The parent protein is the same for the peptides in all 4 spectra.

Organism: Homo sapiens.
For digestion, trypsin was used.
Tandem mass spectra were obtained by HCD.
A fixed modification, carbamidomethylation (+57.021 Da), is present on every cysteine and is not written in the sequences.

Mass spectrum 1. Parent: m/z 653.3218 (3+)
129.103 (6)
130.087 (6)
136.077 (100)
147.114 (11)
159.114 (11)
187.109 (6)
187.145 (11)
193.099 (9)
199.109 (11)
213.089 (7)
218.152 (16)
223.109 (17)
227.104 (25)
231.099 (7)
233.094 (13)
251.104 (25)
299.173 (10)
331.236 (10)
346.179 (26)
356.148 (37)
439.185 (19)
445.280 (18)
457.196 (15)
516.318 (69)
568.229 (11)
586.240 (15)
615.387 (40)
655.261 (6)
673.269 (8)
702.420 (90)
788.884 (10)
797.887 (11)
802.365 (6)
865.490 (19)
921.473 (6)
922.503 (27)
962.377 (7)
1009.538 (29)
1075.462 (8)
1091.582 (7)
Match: YSIPEETESGYSVANLAK (very high, 99%)
Ions assigned:
y1-H2O 129.103
y1-NH3 130.087
Imm-Y 136.077
y1 147.114
int SV-CO 159.114
int SV 187.109
int PE-CO 199.109
int ET-H2O 213.089
y2 218.152
a2 223.109
int PE 227.104
int ET 231.099
b2-H2O 233.094
b2 251.104
int ANL 299.173
y3 331.236
b3-H2O 346.179
int PEE 356.148
y4 445.280
int PEET 457.196
y5 516.318
int PEETE 586.240
y6 615.387
int PEETES 673.269
y7 702.420
y15-H2O++ 788.884
y15++ 797.887
b7-H2O 802.365
y8 865.490
y9 922.503
y10 1009.538
b10-H2O 1075.462

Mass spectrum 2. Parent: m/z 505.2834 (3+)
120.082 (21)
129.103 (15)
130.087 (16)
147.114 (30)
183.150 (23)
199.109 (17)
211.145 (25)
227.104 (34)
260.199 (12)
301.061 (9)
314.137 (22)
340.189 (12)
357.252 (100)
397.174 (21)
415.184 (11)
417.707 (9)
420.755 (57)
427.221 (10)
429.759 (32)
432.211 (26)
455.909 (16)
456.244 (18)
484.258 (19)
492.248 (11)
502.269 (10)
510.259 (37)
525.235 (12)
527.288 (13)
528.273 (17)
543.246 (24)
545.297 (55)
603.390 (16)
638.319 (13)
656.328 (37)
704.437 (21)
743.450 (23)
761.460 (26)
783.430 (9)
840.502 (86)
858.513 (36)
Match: IPESTQPGTVFPLK (very high, 98%)
Ions assigned:
Imm-F 120.082
y1-H2O 129.103
y1-NH3 130.087
y1 147.114
a2 183.150
int PE-CO 199.109
b2 211.145
int PE 227.104
y2 260.199
int PES 314.137
b3 340.189
y3 357.252
int PEST 415.184
y8-H2O++ 420.755
b4 427.221
y8++ 429.759
int PGTVF 502.269
b5-H2O 510.259
b5 528.273
int PESTQ 543.246
y5 603.390
b6-H2O 638.319
b6 656.328
y6 704.437
y7-H2O 743.450
y7 761.460
y8-H2O 840.502
y8 858.513

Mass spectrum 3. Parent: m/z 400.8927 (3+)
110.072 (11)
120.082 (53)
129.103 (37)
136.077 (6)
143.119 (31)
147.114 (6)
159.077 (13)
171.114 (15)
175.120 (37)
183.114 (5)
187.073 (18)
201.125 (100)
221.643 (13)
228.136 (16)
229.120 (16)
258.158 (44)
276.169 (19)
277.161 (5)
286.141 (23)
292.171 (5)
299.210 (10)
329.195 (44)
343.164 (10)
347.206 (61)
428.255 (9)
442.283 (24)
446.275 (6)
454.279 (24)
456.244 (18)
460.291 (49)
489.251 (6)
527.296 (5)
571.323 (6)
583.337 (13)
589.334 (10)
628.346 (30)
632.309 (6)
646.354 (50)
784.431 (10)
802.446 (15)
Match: DLGLGVGELATR (very high, 99%)
Ions assigned:
int LG-CO 143.119
int GE-CO 159.077
int LG 171.114
y1 175.120
int GE 187.073
a2 201.125
y4-H2O++ 221.643
int GLG 228.136
b2 229.120
y2-H2O 258.158
y2 276.169
b3 286.141
y3-H2O 329.195
int GVGE 343.164
y3 347.206
a5 428.255
y4-H2O 442.283
b5 456.244
y4 460.291
y5-H2O 571.323
y5 589.334
y6-H2O 628.346
y6 646.354
y8-H2O 784.431
y8 802.446

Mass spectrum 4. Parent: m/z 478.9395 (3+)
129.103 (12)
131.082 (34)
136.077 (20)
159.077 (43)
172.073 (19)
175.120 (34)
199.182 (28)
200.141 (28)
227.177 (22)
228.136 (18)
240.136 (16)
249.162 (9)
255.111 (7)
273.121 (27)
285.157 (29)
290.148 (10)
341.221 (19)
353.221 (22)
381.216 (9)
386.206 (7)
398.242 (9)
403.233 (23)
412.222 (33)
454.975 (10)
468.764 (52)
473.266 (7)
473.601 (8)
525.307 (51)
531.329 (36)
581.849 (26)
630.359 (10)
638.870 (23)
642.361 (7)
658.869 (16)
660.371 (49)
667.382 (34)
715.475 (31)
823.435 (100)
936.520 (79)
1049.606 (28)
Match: TGNLLLYEKLDR (very high, 99%)
Ions assigned:
a2 131.082
Imm-Y 136.077
b2 159.077
int GN 172.073
y1 175.120
int LL-CO 199.182
int NL-CO 200.141
int LL 227.177
int NL 228.136
b3-H2O 255.111
b3 273.121
int GNL 285.157
y2 290.148
int NLL 341.221
b4 386.206
int GNLL 398.242
y3 403.233
y6++ 412.222
y7++ 468.764
p-NH3+++ 473.266
p-NH3+++ isotope 473.601
y8++ 525.307
y4 531.329
y9++ 581.849
y10-NH3++ 630.359
y10++ 638.870
y5-H2O 642.361
y11-NH3++ 658.869
y5 660.371
y11++ 667.382
y6 823.435
y7 936.520
y8 1049.606

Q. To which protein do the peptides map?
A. Protocadherin beta-5 (PCDHB5, Q9Y5E4).

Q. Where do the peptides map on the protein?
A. YSIPEETESGYSVANLAK (33-50), DLGLGVGELATR (51-62), TGNLLLYEKLDR (81-92), IPESTQPGTVFPLK (142-155).

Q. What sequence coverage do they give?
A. Covered residues: 56/795 (7%).